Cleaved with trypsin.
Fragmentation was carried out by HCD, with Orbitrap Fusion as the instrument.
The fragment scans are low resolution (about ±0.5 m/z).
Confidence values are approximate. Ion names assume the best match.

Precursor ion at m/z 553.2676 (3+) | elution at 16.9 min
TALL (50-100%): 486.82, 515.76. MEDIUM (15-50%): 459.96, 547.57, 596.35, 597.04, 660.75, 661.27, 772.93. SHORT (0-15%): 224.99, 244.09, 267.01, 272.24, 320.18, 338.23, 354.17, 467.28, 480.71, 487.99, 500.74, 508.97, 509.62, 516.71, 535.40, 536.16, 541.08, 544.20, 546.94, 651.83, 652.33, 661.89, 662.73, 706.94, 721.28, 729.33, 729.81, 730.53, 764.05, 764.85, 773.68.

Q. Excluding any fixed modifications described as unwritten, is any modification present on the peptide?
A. No modifications to list.

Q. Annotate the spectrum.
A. 272.24 -> y2 | 459.96 -> y8 2+ | 596.35 -> y11 2+ | 660.75 -> y12 2+ | 729.33 -> y13 2+ | 486.82 -> y13 3+ | 772.93 -> y14 2+ | 515.76 -> y14 3+ | 338.23 -> b3 | 467.28 -> b4 | 480.71 -> y13-H2O 3+ | 320.18 -> b3-H2O | 547.57 -> p-H2O 3+

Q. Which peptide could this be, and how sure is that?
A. ISHESADQTSSSRPR
ID confidence: very high

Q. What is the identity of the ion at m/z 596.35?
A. The m/z 596.35 peak is y11 2+, meaning the last 11 residues (SADQTSSSRPR), charge 2+.

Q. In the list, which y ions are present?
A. y2, y8, y11, y12, y13 and y14.